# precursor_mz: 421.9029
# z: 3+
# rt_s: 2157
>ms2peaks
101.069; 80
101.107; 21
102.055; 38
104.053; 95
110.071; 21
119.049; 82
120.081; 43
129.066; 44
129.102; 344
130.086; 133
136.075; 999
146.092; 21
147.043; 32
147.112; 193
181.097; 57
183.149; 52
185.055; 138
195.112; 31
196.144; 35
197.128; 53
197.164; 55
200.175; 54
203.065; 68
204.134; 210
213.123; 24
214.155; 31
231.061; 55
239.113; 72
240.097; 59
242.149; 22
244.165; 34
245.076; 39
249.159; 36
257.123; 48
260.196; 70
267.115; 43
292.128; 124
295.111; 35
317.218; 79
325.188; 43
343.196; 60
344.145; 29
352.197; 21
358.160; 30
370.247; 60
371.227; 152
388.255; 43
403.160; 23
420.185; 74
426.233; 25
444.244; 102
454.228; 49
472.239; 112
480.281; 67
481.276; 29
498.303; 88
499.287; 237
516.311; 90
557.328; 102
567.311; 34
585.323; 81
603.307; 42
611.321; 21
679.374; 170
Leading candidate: KVDEIYQQIK
Estimated probability: 99%
Modifications: none
Calculated monoisotopic mass: 1262.6871 Da
Mass error: -0.1 ppm
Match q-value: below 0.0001
Residues whose order the peaks leave open: K1-D3
Peaks accounted for: 136.075 -> imm. Y; 129.102 -> y1-H2O; 499.287 -> y4-NH3; 147.112 -> y1; 679.374 -> y5; 371.227 -> y3-NH3; 130.086 -> y1-NH3; 292.128 -> internal-YQ; 472.239 -> b4; 557.328 -> a5; 444.244 -> a4; 516.311 -> y4; 498.303 -> y4-H2O; 585.323 -> b5; 101.069 -> imm. Q; 420.185 -> internal-YQQ; 260.196 -> y2; 343.196 -> b3; 200.175 -> a2; 454.228 -> b4-H2O; 257.123 -> internal-QQ; 388.255 -> y3; 325.188 -> b3-H2O; 245.076 -> internal-DE; 102.055 -> imm. E; 567.311 -> b5-H2O; 214.155 -> internal-QI-CO; 358.160 -> internal-DEI; 344.145 -> internal-VDE; 242.149 -> internal-QI; 101.107 -> a1

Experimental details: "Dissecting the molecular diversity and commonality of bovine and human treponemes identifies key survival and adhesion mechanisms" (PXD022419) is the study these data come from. Sample conditions: material: cell pellet. Proteins were subjected to digestion with trypsin. Analysis was carried out on Q Exactive.